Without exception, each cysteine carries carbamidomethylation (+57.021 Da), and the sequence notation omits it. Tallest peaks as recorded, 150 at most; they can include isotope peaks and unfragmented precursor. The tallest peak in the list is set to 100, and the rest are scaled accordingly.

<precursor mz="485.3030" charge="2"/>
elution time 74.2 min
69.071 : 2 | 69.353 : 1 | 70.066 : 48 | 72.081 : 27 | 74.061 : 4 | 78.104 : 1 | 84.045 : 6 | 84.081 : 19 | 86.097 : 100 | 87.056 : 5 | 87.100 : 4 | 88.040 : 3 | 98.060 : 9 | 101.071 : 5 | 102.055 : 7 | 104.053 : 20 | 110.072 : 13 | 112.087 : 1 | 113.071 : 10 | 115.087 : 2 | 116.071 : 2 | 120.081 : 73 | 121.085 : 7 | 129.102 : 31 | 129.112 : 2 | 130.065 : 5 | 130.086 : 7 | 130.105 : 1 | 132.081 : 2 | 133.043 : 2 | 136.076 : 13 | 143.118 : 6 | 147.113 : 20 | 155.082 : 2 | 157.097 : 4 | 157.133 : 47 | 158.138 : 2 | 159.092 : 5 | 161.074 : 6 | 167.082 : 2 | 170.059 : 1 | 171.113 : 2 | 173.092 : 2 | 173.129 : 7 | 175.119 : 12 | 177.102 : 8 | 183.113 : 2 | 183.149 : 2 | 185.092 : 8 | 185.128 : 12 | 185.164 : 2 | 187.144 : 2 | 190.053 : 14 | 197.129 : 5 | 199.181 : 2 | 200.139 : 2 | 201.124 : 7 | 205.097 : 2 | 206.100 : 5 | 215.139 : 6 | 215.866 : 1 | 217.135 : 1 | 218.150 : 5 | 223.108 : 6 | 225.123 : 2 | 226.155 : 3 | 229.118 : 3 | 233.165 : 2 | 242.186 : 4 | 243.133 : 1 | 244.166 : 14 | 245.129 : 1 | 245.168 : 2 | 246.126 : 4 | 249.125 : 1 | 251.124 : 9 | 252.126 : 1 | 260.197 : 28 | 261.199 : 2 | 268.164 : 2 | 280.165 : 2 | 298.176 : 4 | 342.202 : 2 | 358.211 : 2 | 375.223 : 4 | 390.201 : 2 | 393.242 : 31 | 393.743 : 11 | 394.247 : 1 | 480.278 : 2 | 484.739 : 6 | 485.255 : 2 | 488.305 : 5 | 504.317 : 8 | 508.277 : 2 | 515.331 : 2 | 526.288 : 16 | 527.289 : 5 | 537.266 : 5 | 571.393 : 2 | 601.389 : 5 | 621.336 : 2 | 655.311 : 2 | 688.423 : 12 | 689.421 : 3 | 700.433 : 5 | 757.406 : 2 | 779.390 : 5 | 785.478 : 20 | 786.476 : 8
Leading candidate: AIPSLLDLK - 99%
Mods: none
Chemical formula: C45H80N10O13
Theoretical neutral mass: 968.5906 Da
Mass error: +0.8 ppm
Explained intensity: 54%
Measured neutral mass: 968.591 Da
Stretches of unproven order: A1-I2
Fragment annotation: 70.066 immonium P; 84.081 immonium K-17; 86.097 immonium L/I; 87.100 immonium L/I+i; 88.040 immonium D; 129.102 y1-18; 130.086 y1-17; 147.113 y1; 157.097 internal PS-28; 157.133 a2; 158.138 a2+i; 167.082 internal PS-18; 173.129 internal SL-28; 183.113 internal SL-18; 185.092 internal PS; 185.128 b2; 201.124 internal SL; 229.118 internal LD; 242.186 y2-18; 260.197 y2; 261.199 y2+i; 280.165 internal IPS-18; 298.176 internal IPS; 342.202 internal LLD; 375.223 y3; 393.242 y7^2; 393.743 y7^2+i; 394.247 y7^2+2i; 488.305 y4; 526.288 internal PSLLD; 527.289 internal PSLLD+i; 601.389 y5; 688.423 y6; 689.421 y6+i; 785.478 y7; 786.476 y7+i

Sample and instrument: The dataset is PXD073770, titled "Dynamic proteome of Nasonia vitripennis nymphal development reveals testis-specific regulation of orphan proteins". The specimen is from Nasonia vitripennis. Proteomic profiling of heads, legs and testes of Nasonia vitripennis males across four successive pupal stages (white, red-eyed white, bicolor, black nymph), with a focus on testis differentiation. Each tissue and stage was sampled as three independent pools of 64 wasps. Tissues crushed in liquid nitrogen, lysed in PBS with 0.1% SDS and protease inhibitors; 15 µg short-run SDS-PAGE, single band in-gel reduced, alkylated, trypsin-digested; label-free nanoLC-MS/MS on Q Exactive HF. Cleavage enzyme: trypsin. Instrument = Q Exactive HF.